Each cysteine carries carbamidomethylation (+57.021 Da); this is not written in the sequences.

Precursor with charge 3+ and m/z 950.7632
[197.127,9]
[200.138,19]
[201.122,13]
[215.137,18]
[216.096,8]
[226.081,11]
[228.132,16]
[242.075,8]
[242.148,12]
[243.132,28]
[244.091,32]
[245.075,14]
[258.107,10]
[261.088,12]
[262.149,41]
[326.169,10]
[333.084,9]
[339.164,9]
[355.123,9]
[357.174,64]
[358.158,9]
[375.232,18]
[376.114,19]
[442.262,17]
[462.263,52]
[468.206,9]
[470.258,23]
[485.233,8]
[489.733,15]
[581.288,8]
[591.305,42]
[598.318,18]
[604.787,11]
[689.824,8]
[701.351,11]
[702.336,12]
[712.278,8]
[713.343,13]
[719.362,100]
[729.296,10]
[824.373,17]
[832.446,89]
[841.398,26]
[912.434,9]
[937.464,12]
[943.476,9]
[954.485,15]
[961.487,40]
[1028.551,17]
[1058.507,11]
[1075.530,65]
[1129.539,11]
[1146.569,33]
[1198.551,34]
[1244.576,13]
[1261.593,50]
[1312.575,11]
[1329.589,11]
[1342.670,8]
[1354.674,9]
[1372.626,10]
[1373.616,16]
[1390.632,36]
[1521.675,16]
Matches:
#1 IENIQDQLEDMMEDANEIQESLSR (confidence 99%)
Molecular formula: C115H188N32O48S2 | Mass error: -0.6 ppm | Share of listed intensity explained: 88% | Cleavages seen: 20 of 23 | Organism: Sparus aurata | Residues the ladder does not order: I1-E2, E9-D10, S23-R24
Fragment matches:
200.138: int. NI-CO
201.122: int. SL
215.137: a2
216.096: int. EN-CO
226.081: int. EN-H2O
228.132: int. NI
242.148: int. IQ
243.132: b2
244.091: int. EN
245.075: int. ED
258.107: int. QE
261.088: int. ME
262.149: y2
339.164: b3-H2O
357.174: b3
358.158: int. LED
375.232: y3
376.114: int. EDM
442.262: a4
462.263: y4
470.258: b4
485.233: int. ENIQ
581.288: b5-NH3
591.305: y5
598.318: b5
701.351: y6-H2O
702.336: y6-NH3
713.343: b6
719.362: y6
824.373: b7-NH3
832.446: y7
841.398: b7
937.464: b8-NH3
943.476: y8-H2O
954.485: b8
961.487: y8
1058.507: y9-NH3
1075.530: y9
1129.539: y10-NH3
1146.569: y10
1198.551: b10
1244.576: y11-NH3
1261.593: y11
1329.589: b11
1372.626: y12-H2O
1373.616: y12-NH3
1390.632: y12
1521.675: y13

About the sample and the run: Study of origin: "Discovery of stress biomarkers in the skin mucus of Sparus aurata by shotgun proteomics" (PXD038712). In terms of species, the sample is from Sparus aurata. The sample: material: skin mucus; treatment: hypoxia. Protein cleavage by trypsin. Instrument: Q Exactive.